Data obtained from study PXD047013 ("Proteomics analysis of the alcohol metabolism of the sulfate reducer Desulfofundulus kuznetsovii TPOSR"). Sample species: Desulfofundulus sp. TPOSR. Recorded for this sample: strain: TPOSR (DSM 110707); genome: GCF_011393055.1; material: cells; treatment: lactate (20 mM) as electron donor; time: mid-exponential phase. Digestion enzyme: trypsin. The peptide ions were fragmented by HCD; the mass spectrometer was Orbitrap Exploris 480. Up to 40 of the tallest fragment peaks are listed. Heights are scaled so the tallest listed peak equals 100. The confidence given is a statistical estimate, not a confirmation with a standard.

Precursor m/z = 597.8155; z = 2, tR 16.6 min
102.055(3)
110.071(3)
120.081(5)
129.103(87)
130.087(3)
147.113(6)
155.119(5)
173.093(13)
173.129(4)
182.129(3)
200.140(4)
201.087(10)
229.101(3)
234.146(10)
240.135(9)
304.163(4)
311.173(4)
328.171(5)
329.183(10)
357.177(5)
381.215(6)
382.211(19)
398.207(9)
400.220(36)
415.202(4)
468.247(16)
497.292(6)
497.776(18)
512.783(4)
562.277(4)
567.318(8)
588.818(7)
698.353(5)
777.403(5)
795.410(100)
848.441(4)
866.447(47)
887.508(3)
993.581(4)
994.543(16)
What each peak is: y1 147.113, y2 234.146, y3 381.215, y4 468.247, y5 567.318, y6 698.353, y7 795.410, y7^2 398.207, y8 866.447, y9 994.543, y9^2 497.776, b2 201.087, b3 329.183, b4 400.220, y1-H2O 129.103, y1-NH3 130.087, y7-H2O 777.403, y8-H2O 848.441, b3-H2O 311.173, b4-H2O 382.211, b5-H2O^2 240.135, a2 173.093, internal KA 200.140, internal PM 229.101, internal PMV 328.171, internal PMVS 415.202, E immonium 102.055, F immonium 120.081
Peptide call: AEKAPMVSFSK
How sure: near certain
Other contenders: none close
Mods: none
Elemental formula: C53H87N13O16S
Calculated monoisotopic mass: 1193.6114 Da
Precursor mass error: +4.2 ppm
Share of listed intensity explained: 90%
Backbone bonds with an ion: 9 of 10
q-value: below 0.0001
Measured neutral mass: 1193.616 Da